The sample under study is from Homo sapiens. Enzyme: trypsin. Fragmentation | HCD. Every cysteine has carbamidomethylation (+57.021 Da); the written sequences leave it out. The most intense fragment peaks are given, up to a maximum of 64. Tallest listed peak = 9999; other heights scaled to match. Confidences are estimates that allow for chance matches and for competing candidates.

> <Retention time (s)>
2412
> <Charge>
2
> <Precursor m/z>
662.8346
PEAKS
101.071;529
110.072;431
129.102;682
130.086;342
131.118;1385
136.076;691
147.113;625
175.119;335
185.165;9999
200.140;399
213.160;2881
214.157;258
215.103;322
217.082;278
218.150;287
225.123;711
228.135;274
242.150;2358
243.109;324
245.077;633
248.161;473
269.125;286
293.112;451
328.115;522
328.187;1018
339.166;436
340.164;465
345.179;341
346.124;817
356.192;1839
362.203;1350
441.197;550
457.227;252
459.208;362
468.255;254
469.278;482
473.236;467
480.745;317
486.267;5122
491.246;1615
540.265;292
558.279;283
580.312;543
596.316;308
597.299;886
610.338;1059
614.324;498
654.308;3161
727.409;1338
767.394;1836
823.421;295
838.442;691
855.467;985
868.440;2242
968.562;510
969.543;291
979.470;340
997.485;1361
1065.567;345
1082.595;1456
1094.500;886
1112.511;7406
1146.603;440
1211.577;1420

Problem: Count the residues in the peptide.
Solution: 11 residues long.

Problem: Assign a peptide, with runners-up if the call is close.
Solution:
1. IVN[Deamidated]ETLYENTK (confidence 99%)

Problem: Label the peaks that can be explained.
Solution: 129.102 = y1-H2O; 130.086 = y1-NH3; 136.076 = imm Y; 147.113 = y1; 185.165 = a2; 213.160 = b2; 215.103 = VN[Deamidated] internal; 217.082 = N[Deamidated]E-CO internal; 245.077 = N[Deamidated]E internal; 248.161 = y2; 293.112 = YE internal; 328.115 = N[Deamidated]ET-H2O internal; 328.187 = b3; 345.179 = y3-NH3; 346.124 = N[Deamidated]ET internal; 362.203 = y3; 457.227 = b4; 459.208 = N[Deamidated]ETL internal; 473.236 = y4-H2O; 491.246 = y4; 540.265 = b5-H2O; 558.279 = b5; 654.308 = y5; 767.394 = y6; 868.440 = y7; 979.470 = y8-H2O; 997.485 = y8; 1094.500 = y9-H2O; 1112.511 = y9; 1211.577 = y10
Probably co-isolated: LQNLQLQPGNAK (2+, m/z 662.37): 218.150 = y2; 242.150 = b2; 356.192 = b3; 469.278 = b4; 486.267 = y5; 614.324 = y6; 727.409 = y7; 855.467 = y8; 1082.595 = y10